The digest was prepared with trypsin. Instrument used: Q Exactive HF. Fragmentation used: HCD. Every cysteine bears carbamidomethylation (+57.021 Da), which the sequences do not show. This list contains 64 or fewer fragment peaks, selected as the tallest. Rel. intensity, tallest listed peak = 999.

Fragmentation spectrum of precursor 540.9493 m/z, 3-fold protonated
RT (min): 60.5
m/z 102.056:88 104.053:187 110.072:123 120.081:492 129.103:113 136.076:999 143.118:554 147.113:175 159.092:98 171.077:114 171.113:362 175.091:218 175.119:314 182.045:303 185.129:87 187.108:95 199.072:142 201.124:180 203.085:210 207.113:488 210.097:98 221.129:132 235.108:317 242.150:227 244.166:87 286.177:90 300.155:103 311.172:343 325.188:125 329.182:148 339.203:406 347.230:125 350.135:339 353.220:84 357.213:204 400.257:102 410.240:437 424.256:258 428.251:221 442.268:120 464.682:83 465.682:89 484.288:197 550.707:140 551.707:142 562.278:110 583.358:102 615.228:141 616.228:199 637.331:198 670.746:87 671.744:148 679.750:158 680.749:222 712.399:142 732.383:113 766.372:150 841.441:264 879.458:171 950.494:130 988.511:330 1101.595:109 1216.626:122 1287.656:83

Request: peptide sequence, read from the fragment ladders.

The precursor is at m/z 540.9493, its charge is 3+, and its neutral mass is 1619.826 Da.

y ladder as read from the C-terminus, with water plus a proton (19.018) as the base:
y1 147.113: +128.095 = K
y3 347.230: +200.117 = possibly L/I + S, or T + V (order not shown)
y4 484.288: +137.058 = H
y5 583.358: +99.070 = V
y6 712.399: +129.041 = E
y7 841.441: +129.042 = E
y8 988.511: +147.070 = F
y9 1101.595: +113.084 = L/I
y10 1216.626: +115.031 = D
y11 1287.656: +71.030 = A
What is left from the last y ion to MH+: 333.18 = a stretch that the mass alone does not identify

Putting the steps together: <333.18>ADLFEEVH<200.117>K. This is not a full sequence. I and L are not distinguished.

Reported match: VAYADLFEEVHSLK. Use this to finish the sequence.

VAY weighs 333.169, for the gap of 333.18.
SL weighs 200.116, for the gap of 200.117.
Whole peptide: calculated 1619.820 Da, measured 1619.826.

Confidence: confident, 99%
Fragment assignments:
ion	m/z
y1	147.113
y3	347.230
y4	484.288
y5	583.358
y6	712.399
y7	841.441
y8	988.511
y9	1101.595
y10	1216.626
y11	1287.656
b2	171.113
y1-H2O	129.103
a2	143.118
int. ADL	300.155
int. YAD	350.135
E immonium	102.056
H immonium	110.072
F immonium	120.081
Y immonium	136.076